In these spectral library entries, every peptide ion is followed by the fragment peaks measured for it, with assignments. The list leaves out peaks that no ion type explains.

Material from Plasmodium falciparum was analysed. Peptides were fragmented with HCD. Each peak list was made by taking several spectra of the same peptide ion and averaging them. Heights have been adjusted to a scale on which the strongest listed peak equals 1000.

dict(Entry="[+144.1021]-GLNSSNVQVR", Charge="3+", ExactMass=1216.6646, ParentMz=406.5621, mass=np.array([145.108,158.093,175.120,186.124,200.140,202.131,214.120,228.135,257.162,274.189,287.221,315.216,384.237,385.220,401.265,402.247,429.260,488.296,498.283,501.317,516.293,585.314,598.333,603.322,615.360,685.365,699.358,717.367]), height=np.array([225,340,1000,127,88,286,77,162,161,496,275,561,174,336,127,799,705,125,395,438,223,137,194,98,460,69,97,116]), ion=["cleaved tag","y1-NH3","y1","internal-NV-CO","internal-LN-CO","b1","internal-NV","internal-LN","y2-NH3","y2","a2","b2","y3-H2O","y3-NH3","a3","y3","b3","a4","b4-H2O","y4","b4","b5-H2O","y5-NH3","b5","y5","y6-NH3","b6-H2O","b6"])
Confidence in the match: 99%